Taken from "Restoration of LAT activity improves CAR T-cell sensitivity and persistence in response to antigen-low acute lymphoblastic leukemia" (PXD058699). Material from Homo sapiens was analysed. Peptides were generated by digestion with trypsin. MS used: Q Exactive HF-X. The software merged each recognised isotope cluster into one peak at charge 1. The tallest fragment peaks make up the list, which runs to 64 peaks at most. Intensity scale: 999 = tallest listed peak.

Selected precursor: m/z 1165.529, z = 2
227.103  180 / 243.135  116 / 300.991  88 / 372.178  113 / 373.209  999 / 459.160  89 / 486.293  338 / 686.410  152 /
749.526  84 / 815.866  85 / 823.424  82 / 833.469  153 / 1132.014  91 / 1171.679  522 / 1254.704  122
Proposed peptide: IEEAM[+15.9949]DGSET[+79.9663]PQLFTVLPEK
Estimated confidence: 75%
Not ruled out: IEEAM[+15.9949]DGS[+79.9663]ETPQLFTVLPEK (confidence 15%)
Protein match: Splicing factor 3B subunit 2 (SF3B2, Q13435)
Protein positions: 771-790
Organism: Homo sapiens
Observed mass: 2329.043 Da
Interpreted peaks for the first candidate:
227.103  180 [int(PE)] / 243.135  116 [b2] / 300.991  88 [n/a] / 372.178  113 [b3] / 373.209  999 [y3] / 459.160  89 [n/a] / 486.293  338 [y4] / 686.410  152 [y6] /
749.526  84 [n/a] / 815.866  85 [n/a] / 823.424  82 [n/a] / 833.469  153 [y7] / 1132.014  91 [n/a] / 1171.679  522 [y10] / 1254.704  122 [y11-H3PO4]